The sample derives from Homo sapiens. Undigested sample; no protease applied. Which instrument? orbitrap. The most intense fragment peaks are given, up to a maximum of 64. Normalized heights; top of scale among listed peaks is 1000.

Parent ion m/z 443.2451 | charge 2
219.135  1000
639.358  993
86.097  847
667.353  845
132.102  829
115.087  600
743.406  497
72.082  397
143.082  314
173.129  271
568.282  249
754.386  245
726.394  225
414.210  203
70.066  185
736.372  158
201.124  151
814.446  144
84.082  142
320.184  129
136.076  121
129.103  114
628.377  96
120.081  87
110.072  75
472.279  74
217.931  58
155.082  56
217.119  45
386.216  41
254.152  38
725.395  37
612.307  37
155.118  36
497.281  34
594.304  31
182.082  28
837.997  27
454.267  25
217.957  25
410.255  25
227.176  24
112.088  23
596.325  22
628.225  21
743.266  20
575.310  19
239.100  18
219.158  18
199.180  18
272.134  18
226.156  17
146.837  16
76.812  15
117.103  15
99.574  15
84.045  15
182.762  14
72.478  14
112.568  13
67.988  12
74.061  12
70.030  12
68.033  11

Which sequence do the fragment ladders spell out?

Precursor neutral mass is 884.476 Da (m/z 443.2451, charge state 2+).

y series | from C-terminus | start H2O + H+ (19.018):
y1 132.102: +113.084 = L/I
y2 219.135: +87.033 = S
y? 472.279: +253.144 = a gap consistent with P + R
y? 628.377: +156.098 = R
y? 743.406: +115.029 = D
y? 814.446: +71.040 = A
Final y -> MH+: 71.04 = A

Beginning at a proton (1.007), read the b ions from the N-terminus:
b2 143.082: +142.075 = possibly A + A
b4 414.210: +271.128 = a gap consistent with D + R
b6 568.282: +154.072 = a gap consistent with G + P
b7 667.353: +99.071 = V
b8 754.386: +87.033 = S
From the final b ion to the full peptide (MH+, water subtracted): 113.09 = L/I

So far the sequence reads AADR[154.072 Da]VSL, with masses in place of the unread parts. Leu and Ile weigh the same, so both are written L.

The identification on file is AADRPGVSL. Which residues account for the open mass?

154.072: PG, 154.074 by calculation
Its calculated mass is 884.472 Da, and the precursor gives 884.476.

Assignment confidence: 99%
Marked peaks: 219.135 y2, 639.358 a7, 86.097 imm. L/I, 667.353 b7, 132.102 y1, 115.087 a2, 743.406 y7, 72.082 imm. V, 143.082 b2, 568.282 b6, 754.386 b8, 726.394 a8, 414.210 b4, 70.066 imm. P, 736.372 b8-H2O, 201.124 y2-H2O, 814.446 y8, 628.377 y6, 472.279 y5, 155.082 internal PG, 386.216 a4, 254.152 internal PGV, 725.395 y7-H2O, 454.267 y5-H2O, 410.255 internal RPGV, 112.088 imm. R-NH3, 272.134 internal DR